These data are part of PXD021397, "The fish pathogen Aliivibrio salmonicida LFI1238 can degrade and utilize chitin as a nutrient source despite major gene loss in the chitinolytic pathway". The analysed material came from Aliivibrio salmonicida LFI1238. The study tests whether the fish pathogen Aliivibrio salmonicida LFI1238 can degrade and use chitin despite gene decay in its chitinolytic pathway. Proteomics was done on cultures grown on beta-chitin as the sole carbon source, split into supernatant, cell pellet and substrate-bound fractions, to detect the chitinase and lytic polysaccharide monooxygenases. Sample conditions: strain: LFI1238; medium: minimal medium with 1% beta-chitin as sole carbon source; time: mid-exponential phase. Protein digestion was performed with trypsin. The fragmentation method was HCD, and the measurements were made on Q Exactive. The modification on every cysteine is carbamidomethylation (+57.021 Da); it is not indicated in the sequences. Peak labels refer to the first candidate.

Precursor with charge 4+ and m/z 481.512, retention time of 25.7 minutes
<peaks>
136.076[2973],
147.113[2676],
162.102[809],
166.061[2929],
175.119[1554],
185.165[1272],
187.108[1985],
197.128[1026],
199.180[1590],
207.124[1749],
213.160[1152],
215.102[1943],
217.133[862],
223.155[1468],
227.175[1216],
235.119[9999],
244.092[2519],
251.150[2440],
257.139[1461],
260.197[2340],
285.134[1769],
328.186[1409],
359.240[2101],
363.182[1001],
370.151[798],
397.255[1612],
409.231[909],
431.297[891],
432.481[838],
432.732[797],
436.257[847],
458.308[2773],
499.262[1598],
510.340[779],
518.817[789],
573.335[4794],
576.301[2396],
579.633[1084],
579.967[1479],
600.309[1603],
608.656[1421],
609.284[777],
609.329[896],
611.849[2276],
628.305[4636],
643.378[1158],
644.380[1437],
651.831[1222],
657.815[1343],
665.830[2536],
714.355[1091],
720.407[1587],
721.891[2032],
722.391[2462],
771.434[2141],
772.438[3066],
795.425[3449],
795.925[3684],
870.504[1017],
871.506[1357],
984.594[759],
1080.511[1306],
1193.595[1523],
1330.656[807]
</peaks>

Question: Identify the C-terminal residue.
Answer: Lysine, i.e. K.

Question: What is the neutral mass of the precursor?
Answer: Multiplying (m/z − 1.00728) by 4 gives a neutral mass of 1922.019 Da.

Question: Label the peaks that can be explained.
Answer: 136.076 -> imm. Y; 147.113 -> y1; 197.128 -> b2; 260.197 -> y2; 397.255 -> y3; 432.481 -> y14^4; 432.732 -> y14^4 isotope; 510.340 -> y4; 518.817 -> y8^2; 576.301 -> y14^3; 608.656 -> y15^3; 611.849 -> y10^2; 721.891 -> y12^2; 722.391 -> y12^2 isotope; 795.425 -> y13^2; 795.925 -> y13^2 isotope

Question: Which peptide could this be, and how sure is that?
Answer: VPHFGYADRIQEIHIK
Probability: 0.99
Probable co-eluting peptide: GADVLLVGAPDGVKK [z=3] - 244.092 -> b3; 431.297 -> y4; 643.378 -> y6; 771.434 -> y8; 870.504 -> y9